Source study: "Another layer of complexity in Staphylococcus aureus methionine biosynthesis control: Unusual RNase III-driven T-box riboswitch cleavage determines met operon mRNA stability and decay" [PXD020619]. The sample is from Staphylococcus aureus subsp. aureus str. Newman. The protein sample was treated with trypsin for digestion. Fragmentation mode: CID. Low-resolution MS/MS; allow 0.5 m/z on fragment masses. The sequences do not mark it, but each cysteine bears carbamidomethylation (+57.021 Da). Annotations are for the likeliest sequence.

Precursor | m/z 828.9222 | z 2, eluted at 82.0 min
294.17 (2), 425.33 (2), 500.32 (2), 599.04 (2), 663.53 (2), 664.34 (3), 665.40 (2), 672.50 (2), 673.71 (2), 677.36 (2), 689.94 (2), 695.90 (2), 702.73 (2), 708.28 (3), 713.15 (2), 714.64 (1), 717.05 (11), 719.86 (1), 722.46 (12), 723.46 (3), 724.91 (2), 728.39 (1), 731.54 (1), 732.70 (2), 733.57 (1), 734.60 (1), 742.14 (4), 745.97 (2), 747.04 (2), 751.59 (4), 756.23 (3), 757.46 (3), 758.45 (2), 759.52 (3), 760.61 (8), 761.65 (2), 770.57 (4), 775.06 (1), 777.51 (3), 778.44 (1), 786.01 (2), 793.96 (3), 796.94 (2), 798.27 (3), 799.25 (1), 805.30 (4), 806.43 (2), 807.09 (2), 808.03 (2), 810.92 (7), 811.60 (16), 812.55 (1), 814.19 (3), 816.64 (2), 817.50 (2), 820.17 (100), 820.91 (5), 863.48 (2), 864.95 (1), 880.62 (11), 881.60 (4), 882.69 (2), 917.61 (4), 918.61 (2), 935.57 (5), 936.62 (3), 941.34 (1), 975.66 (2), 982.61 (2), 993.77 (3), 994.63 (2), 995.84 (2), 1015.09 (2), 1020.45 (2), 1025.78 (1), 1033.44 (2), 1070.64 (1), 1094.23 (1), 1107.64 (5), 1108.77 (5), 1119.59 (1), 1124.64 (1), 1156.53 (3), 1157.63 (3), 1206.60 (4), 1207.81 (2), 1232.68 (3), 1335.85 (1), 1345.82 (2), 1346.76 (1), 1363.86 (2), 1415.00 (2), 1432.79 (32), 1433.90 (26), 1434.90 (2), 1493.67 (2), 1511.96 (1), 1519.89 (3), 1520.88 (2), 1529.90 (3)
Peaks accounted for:
  722.46 y6
  880.62 y8 +GT
  993.77 y9 +L
  1107.64 y10 +N
  1432.79 y13 +PEV
  717.05 y13(2+)
  1519.89 y14 +S
  664.34 b6
  777.51 b7 +L
  935.57 b9 +GT
  1232.68 b12 +PSL
  759.52 b7-H2O
  917.61 b9-H2O
  820.17 precursor-H2O(2+)
  723.46 y6 isotope
  778.44 b7 isotope
  881.60 y8 isotope
  936.62 b9 isotope
  994.63 y9 isotope
  1433.90 y13 isotope
  1520.88 y14 isotope
ID: HSPEVNLGTPSLMFK 0.99
Mods: none
Theoretical neutral mass: 1655.8341 Da
Error: -2.6 ppm
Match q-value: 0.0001
Taxon: Staphylococcus aureus
Neutral mass: 1655.830 Da